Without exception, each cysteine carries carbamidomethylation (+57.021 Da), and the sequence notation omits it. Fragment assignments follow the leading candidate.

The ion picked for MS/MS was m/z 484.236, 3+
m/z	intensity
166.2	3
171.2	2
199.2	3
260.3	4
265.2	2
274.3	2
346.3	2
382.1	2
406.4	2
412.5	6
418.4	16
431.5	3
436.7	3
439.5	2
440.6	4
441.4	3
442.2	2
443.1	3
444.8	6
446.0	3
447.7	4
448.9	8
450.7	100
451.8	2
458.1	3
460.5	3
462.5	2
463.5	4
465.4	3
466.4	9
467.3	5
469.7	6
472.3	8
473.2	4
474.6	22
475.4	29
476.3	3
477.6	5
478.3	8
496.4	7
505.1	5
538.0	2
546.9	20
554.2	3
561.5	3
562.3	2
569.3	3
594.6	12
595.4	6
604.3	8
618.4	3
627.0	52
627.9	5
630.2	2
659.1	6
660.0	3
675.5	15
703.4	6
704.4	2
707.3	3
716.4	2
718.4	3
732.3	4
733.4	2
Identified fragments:
  546.9 y9++
  627.0 y10++
  418.4 y10+++
  675.5 y11++
  450.7 y11+++
  199.2 b2
Sequence: TPCTTLTESERR, near certain
Modifications: only the fixed ones; Molecular formula: C57H99N19O23S; Calculated mass: 1449.6882 Da; Bonds covered: 3 of 11; Neutral mass: 1449.686 Da

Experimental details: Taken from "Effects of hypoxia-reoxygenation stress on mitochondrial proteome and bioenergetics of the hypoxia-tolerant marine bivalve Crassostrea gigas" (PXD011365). Sample: Magallana gigas. Recorded for this sample: material: gill mitochondria; extract: phosphoprotein-enriched mitochondrial proteins. The proteins were cleaved with trypsin. MS2 resolution: low (0.5 m/z tolerance).